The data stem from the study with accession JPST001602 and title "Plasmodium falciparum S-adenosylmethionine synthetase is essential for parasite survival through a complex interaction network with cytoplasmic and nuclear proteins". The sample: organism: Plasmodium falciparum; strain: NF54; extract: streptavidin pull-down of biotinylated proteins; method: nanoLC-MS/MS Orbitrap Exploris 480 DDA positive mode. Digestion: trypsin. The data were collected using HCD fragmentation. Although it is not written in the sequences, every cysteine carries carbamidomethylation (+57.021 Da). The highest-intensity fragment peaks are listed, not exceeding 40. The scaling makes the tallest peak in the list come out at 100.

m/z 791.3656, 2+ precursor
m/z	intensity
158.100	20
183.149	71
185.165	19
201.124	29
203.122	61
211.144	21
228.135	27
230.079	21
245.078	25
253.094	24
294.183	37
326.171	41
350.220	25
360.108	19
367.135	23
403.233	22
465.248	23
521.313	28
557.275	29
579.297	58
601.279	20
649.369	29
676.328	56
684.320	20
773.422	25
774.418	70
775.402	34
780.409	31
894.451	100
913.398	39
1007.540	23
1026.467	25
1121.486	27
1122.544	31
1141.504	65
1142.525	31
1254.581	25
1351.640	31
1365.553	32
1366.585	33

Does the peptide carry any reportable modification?
None to report.

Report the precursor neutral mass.
The m/z less the proton mass (1.00728), all multiplied by 2, is 1580.717 Da.

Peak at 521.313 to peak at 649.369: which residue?
A residue mass of 128.059, that of glutamine (Q), matches the observed gap of 128.056.

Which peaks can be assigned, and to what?
294.183 is y2, 360.108 is int(DED), 521.313 is y4, 649.369 is y5, 780.409 is y6, 894.451 is y7, 1007.540 is y8

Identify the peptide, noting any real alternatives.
{"TNDEDINMQNLFK": "99%"}